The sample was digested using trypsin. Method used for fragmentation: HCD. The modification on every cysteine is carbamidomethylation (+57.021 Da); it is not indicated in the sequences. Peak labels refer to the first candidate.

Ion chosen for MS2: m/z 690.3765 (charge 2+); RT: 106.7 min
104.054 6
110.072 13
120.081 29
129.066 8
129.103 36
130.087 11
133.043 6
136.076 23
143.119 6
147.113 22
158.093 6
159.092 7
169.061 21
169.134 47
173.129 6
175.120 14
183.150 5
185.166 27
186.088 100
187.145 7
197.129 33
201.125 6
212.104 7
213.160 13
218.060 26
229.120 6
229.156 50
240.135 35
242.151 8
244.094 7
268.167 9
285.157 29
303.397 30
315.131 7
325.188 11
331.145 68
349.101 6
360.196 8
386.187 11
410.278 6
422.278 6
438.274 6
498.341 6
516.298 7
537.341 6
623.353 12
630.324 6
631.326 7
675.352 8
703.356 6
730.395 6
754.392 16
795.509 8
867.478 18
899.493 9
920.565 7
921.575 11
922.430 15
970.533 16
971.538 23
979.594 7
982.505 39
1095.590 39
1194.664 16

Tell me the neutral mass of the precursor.
From (m/z − 1.00728) × 2 we get 1378.738 Da.

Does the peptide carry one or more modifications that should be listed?
No reportable modification.

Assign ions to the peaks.
y1 +K: 147.11
y3 +FK: 422.28
y5 +SN: 623.35
y6 +M: 754.39
y7 +L: 867.48
y8 +D: 982.51
y9 +L: 1095.59
y10 +V: 1194.66
b2 +GQ: 186.09
b3 +V: 285.16
y1-H2O: 129.10
y1-NH3: 130.09
b2-NH3: 169.06
a2: 158.09
immonium M: 104.05
immonium F: 120.08

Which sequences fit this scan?
- GQVLDLMSNFKK - 0.99